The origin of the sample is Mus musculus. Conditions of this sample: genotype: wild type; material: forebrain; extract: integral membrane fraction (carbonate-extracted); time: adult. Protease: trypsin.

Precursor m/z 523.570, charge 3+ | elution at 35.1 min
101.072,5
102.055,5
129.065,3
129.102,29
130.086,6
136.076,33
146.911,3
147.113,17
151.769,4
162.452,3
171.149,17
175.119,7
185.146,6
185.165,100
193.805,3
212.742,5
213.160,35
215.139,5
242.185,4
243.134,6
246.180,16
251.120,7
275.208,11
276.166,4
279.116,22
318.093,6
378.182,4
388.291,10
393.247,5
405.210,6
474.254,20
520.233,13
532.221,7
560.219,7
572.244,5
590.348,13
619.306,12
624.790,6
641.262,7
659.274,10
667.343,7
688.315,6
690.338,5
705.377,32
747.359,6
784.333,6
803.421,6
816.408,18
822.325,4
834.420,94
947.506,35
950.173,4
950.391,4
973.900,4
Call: NRDEGSYQVDETR
Confidence: 0.99
Modified residues: none
Chemical formula: C62H97N21O27
Calculated mass: 1567.6863 Da
Explained intensity: 17%
Bonds covered: 8 of 12
Precursor neutral mass: 1567.688 Da
Residues the ladder does not order: N1-G5
Matched peaks: 136.076 [imm(Y)] | 520.233 [y4] | 619.306 [y5] | 659.274 [b6] | 175.119 [y1] | 641.262 [b6-H2O] | 405.210 [y3] | 747.359 [y6] | 101.072 [imm(Q)] | 572.244 [b5] | 102.055 [imm(E)] | 950.391 [b8] | 276.166 [y2] | 822.325 [b7]
Probable second peptide in the scan: VLEDSDLKK/2 at m/z 523.79, with 147.113 [y1] | 213.160 [b2] | 275.208 [y2] | 388.291 [y3] | 590.348 [y5] | 705.377 [y6] | 834.420 [y7] | 947.506 [y8]